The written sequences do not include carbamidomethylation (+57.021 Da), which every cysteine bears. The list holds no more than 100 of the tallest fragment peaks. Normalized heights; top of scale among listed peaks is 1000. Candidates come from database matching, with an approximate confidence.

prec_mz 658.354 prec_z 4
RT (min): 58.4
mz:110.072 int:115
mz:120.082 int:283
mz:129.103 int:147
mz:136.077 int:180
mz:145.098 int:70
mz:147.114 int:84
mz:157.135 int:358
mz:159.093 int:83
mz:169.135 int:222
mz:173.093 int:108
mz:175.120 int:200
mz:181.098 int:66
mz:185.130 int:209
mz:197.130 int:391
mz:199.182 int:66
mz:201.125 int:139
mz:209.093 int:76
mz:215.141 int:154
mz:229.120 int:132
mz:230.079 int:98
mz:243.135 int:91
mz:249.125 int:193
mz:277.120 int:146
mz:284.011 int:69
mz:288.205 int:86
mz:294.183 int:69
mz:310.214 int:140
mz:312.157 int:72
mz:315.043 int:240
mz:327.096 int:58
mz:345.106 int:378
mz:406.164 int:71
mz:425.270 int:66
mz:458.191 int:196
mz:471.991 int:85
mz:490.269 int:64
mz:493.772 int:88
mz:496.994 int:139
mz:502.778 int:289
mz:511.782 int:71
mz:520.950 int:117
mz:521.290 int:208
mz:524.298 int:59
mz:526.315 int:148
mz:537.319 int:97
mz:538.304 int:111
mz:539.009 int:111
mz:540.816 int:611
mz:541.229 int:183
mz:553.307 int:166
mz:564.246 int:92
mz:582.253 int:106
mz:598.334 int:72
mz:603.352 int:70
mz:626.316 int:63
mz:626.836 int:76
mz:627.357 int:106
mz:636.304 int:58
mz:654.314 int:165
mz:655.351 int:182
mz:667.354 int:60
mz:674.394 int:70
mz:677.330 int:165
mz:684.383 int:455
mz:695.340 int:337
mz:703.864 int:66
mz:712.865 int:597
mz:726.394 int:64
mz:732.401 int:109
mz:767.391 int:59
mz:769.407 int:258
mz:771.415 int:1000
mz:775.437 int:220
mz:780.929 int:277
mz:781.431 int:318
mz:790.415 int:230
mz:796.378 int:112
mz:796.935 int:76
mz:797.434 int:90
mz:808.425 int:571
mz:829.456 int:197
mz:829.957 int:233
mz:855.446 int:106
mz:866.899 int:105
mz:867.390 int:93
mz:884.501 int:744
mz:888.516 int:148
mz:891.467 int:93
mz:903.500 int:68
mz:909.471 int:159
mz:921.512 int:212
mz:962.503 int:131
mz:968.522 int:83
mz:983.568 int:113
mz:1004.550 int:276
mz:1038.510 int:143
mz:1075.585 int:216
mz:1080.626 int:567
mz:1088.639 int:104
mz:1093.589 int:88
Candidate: ETVHDLLLTALDGGDPVLSGTTHIR
Match confidence: high
Modified residues: none | Molecular formula: C114H188N32O39 | Monoisotopic mass: 2629.3711 Da | Matched intensity: 61% | Cleavages seen: 19 of 24 | Source protein: Protocadherin gamma-A5 (PCDHGA5, Q9Y5G8) | Position in protein: 205-229 | Order not fixed by the main ion series: E1-D5, T22-H23
Assignments: 110.072: immonium H | 145.098: int. TA-CO | 157.135: int. AL-CO | 169.135: int. PV-CO | 173.093: int. TA | 175.120: y1 | 185.130: int. AL | 197.130: int. PV | 201.125: int. TV | 215.141: int. LT | 229.120: int. DL | 230.079: int. DGG | 288.205: y2 | 310.214: int. PVL | 312.157: b3-H2O | 345.106: int. DGGD | 502.778: b9-H2O++ | 511.782: b9++ | 526.315: y4 | 540.816: y10++ | 564.246: b5-H2O | 582.253: b5 | 598.334: y11++ | 626.836: y12++ | 627.357: y5 | 655.351: y13++ | 667.354: y6-NH3 | 677.330: b6-H2O | 684.383: y6 | 695.340: b6 | 703.864: y14-H2O++ | 712.865: y14++ | 769.407: y15++ | 771.415: y7 | 790.415: b7-H2O | 808.425: b7 | 855.446: y17++ | 884.501: y8 | 903.500: b8-H2O | 921.512: b8 | 983.568: y9 | 1004.550: b9-H2O | 1075.585: b10-H2O | 1080.626: y10 | 1093.589: b10

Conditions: Species of origin: Homo sapiens. Peptides were produced with trypsin as the protease. Fragmentation technique: HCD.